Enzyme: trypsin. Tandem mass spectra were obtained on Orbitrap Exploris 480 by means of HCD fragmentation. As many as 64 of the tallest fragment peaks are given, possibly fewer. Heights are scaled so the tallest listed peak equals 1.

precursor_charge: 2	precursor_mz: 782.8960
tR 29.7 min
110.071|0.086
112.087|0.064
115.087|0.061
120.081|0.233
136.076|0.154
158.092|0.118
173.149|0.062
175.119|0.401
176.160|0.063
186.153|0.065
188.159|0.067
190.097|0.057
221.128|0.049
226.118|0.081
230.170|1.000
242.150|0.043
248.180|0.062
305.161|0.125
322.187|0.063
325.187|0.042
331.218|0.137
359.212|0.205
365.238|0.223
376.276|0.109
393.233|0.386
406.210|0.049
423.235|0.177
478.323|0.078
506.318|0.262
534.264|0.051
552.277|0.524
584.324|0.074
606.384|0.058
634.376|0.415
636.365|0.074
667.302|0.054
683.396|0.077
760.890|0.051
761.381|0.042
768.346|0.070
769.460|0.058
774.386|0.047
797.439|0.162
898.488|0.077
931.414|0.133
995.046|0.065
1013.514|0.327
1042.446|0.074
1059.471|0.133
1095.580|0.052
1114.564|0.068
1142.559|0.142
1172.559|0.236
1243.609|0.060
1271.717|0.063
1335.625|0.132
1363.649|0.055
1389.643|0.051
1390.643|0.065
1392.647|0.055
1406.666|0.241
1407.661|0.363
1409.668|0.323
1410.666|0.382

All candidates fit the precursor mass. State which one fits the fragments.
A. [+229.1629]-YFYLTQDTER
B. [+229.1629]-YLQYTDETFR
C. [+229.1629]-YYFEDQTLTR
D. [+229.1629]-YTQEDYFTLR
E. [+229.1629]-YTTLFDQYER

The answer is B. Ion types: b and y; matched: 3 for A, 17 for B, 3 for C, 3 for D and 3 for E.

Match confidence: very high, 99%
Fragment annotation:
112.087  immonium R-NH3
120.081  immonium F
136.076  immonium Y
158.092  y1-NH3
175.119  y1
230.170  whole tag
242.150  internal LQ
305.161  y2-NH3
322.187  y2
365.238  a1
393.233  b1
406.210  y3-NH3
423.235  y3
478.323  a2
506.318  b2
534.264  y4-H2O
552.277  y4
606.384  a3
634.376  b3
667.302  y5
768.346  y6
774.386  precursor-NH3++
797.439  b4
898.488  b5
931.414  y7
1013.514  b6
1042.446  y8-NH3
1059.471  y8
1114.564  a7
1142.559  b7
1172.559  y9
1243.609  b8